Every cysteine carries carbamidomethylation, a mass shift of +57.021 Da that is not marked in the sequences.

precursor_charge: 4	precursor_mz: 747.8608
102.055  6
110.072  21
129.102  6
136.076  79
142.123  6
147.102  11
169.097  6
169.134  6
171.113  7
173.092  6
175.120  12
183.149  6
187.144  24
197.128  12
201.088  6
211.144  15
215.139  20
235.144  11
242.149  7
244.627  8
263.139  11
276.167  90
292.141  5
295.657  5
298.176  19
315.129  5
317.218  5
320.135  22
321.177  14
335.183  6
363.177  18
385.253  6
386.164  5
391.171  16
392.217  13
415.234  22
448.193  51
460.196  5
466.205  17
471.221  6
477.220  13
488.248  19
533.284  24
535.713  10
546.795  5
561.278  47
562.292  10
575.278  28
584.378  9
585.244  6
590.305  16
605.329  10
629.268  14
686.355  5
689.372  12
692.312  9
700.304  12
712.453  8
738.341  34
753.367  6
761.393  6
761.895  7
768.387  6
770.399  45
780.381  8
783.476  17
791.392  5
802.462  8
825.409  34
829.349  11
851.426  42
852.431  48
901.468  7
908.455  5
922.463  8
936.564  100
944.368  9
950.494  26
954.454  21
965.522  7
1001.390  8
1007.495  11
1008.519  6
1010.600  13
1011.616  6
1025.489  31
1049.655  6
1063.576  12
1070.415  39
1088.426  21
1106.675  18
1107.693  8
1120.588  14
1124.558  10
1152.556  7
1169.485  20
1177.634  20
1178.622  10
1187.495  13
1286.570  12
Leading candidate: DNVHYAEDGSVVYPAGHNIVLYSPDTR (firm, 99%)
Modified residues: none; Calculated monoisotopic mass: 2987.4050 Da; Share of listed intensity explained: 48%; Protein match: Uncharacterized protein (CHLRE_04g217914v5, A0A2K3DTF4); Location: 20-46; Species: Chlamydomonas reinhardtii
Ion assignments: 175.120 (y1 +R), 276.167 (y2 +T), 488.248 (y4 +PD), 244.627 (y4++), 575.278 (y5 +S), 738.341 (y6 +Y), 851.426 (y7 +L), 950.494 (y8 +V), 1063.576 (y9 +I), 686.355 (y12++ +GHN), 770.399 (y14++ +PA), 901.468 (y16++ +VY), 466.205 (b4), 629.268 (b5 +Y), 700.304 (b6 +A), 829.349 (b7 +E), 944.368 (b8 +D), 1001.390 (b9 +G), 1088.426 (b10 +S), 1187.495 (b11 +V), 1286.570 (b12 +V), 471.221 (y4-NH3), 761.393 (y14-H2O++), 448.193 (b4-H2O), 1070.415 (b10-H2O), 535.713 (b10-H2O++), 1169.485 (b11-H2O), 585.244 (b11-H2O++), 169.097 (int(PA)), 173.092 (int(AE-CO)), 201.088 (int(AE)), 235.144 (int(VY-CO)), 263.139 (int(VY)), 363.177 (int(PAGH)), 477.220 (int(PAGHN)), 590.305 (int(PAGHNI)), 102.055 (Imm-E), 110.072 (Imm-H), 136.076 (Imm-Y), 761.895 (y14-H2O++ isotope)

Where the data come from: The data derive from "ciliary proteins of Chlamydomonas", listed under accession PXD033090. Source species: Chlamydomonas reinhardtii. Recorded for this sample: strain: 21gr (CC-1690, mt+); genotype: wild type; material: cilia. The digesting enzyme was trypsin. MS/MS on Q Exactive HF, fragmentation by HCD.